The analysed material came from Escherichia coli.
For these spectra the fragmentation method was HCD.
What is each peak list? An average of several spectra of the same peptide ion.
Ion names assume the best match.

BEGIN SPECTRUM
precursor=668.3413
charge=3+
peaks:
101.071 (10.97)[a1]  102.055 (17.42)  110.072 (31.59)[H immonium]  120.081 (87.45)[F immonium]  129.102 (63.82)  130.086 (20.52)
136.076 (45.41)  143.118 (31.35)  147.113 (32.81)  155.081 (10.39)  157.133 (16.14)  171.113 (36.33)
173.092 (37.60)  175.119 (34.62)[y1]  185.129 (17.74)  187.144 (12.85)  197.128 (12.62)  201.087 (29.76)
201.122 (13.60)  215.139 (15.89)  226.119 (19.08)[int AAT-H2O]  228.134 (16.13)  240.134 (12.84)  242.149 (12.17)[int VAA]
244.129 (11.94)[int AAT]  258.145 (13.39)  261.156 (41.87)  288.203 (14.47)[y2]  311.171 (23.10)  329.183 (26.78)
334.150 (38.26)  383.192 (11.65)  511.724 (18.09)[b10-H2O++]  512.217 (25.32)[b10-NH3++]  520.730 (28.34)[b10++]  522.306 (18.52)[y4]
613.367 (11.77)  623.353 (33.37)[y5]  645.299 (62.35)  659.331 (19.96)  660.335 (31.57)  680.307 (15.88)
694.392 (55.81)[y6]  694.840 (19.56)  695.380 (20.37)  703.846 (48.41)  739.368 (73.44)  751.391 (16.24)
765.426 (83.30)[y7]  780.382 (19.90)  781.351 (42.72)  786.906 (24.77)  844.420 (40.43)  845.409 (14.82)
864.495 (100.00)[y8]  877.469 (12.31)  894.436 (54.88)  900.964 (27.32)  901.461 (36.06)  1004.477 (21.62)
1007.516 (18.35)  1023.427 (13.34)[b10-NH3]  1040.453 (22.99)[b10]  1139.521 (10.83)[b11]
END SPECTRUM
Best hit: QHTWSAGTNGVVAATFSLR - good, 90%
Chemical formula: C88H135N27O27
Theoretical neutral mass: 2002.0021 Da
Stretches of unproven order: Q1-G10, F16-S17